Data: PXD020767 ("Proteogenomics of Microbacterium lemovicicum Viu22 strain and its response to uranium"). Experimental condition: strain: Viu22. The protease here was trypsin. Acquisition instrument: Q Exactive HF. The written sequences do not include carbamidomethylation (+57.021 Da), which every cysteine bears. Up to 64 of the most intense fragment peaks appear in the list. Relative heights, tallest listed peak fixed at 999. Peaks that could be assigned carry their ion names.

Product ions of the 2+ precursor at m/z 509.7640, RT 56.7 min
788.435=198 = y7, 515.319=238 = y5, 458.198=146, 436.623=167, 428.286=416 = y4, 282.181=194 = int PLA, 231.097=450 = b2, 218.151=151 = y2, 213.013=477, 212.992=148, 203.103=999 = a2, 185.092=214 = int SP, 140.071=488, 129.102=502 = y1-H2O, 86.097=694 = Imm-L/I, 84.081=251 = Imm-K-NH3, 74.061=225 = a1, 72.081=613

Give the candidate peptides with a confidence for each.
TESWSPLAK (99%)

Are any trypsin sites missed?
Zero.

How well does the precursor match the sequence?
By calculation the m/z is 509.7638, which means an error of +0.3 ppm.

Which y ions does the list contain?
y2, y4, y5 and y7.

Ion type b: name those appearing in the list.
b2.